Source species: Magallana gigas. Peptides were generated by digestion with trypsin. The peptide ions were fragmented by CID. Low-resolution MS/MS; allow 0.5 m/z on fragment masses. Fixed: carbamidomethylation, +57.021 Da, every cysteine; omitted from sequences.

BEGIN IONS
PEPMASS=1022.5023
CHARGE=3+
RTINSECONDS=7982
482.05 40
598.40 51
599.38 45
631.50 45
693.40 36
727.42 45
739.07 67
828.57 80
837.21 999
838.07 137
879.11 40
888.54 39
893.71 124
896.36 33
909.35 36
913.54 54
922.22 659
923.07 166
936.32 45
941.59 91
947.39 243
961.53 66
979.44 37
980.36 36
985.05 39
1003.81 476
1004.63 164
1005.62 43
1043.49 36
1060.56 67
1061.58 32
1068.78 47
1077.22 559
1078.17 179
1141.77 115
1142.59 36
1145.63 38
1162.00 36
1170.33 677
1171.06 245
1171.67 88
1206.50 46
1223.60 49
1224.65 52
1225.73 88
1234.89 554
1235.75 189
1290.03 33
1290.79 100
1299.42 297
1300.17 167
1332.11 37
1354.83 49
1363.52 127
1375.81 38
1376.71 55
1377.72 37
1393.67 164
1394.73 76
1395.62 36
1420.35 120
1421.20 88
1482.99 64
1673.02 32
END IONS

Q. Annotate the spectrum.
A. b5 = 598.40; b6 = 727.42; y13++ = 739.07; y15++ = 837.21; y16++ = 893.71; b8-NH3 = 896.36; y17++ = 922.22; y25+++ = 947.39; y8 = 961.53; y18++ = 1003.81; b9-NH3 = 1043.49; b9 = 1060.56; b9 iso1 = 1061.58; y19++ = 1077.22; y20++ = 1141.77; y21++ = 1170.33; b10-NH3 = 1206.50; b10 = 1223.60; y22-H2O++ = 1225.73; y22++ = 1234.89; y23++ = 1299.42; y24++ = 1363.52; b12-NH3 = 1376.71; b12-NH3 iso1 = 1377.72; b12 = 1393.67; b12 iso1 = 1394.73; y25++ = 1420.35

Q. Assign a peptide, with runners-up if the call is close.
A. {"LLNQEEGEFYGIPVTDDAIANMNDLRK": "very high"}

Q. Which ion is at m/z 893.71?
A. m/z 893.71 is identified as y16++, representing the last 16 residues (IPVTDDAIANMNDLRK), charge 2+.

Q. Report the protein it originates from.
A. Protein kinase C (A0A8W8J680), residues 269 to 295 (not unique: other genes encoding it, 2).